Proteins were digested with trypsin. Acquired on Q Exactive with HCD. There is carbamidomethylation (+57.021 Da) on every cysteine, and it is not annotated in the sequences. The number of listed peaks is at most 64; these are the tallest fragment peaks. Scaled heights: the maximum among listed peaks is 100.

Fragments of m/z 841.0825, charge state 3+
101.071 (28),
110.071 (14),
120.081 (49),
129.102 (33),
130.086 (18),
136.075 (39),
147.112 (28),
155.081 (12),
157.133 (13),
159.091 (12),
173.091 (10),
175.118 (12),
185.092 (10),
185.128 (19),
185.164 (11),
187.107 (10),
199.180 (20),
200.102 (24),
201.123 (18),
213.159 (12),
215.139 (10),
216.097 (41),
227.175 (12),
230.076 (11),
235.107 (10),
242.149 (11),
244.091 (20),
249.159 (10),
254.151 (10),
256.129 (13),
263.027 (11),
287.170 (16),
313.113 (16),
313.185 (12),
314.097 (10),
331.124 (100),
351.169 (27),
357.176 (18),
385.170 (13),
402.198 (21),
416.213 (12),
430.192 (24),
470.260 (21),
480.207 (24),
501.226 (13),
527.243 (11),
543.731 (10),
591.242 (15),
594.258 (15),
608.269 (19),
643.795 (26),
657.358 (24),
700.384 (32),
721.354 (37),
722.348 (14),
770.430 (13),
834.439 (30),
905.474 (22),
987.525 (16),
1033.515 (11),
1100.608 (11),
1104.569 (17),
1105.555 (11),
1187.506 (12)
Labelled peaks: immonium Q = 101.071; y1-H2O = 129.102; y1-NH3 = 130.086; y1 = 147.112; int TA-H2O = 155.081; int LA-CO = 157.133; int TA = 173.091; int LA = 185.128; int VL-CO = 185.164; int IL-CO = 199.180; int AQ = 200.102; int TV = 201.123; int VL = 213.159; b2 = 216.097; int IL = 227.175; int ND = 230.076; int LQ = 242.149; int AGD = 244.091; y3-CH4SO = 287.170; b3-H2O = 313.113; int LAQ = 313.185; b3-NH3 = 314.097; b3 = 331.124; y3 = 351.169; a4 = 402.198; y4-CH4SO = 416.213; b4 = 430.192; y4 = 480.207; b5 = 501.226; y5-NH3 = 591.242; y5 = 608.269; y6-CH4SO = 657.358; y13-H2O^2 = 700.384; y6 = 721.354; y7 = 834.439; y8 = 905.474; y10 = 1104.569; b13-H2O = 1187.506
Assignment: TNDVAGDGTTTATVLAQAILQEGM(+15.99)K (99%)
Modifications: oxidation on M24; Calculated mass: 2520.2377 Da; Intensity explained: 67%; Backbone bonds with an ion: 12 of 24; Order not fixed by the main ion series: T1-N2, G6-L15, A16-Q17, G23-M24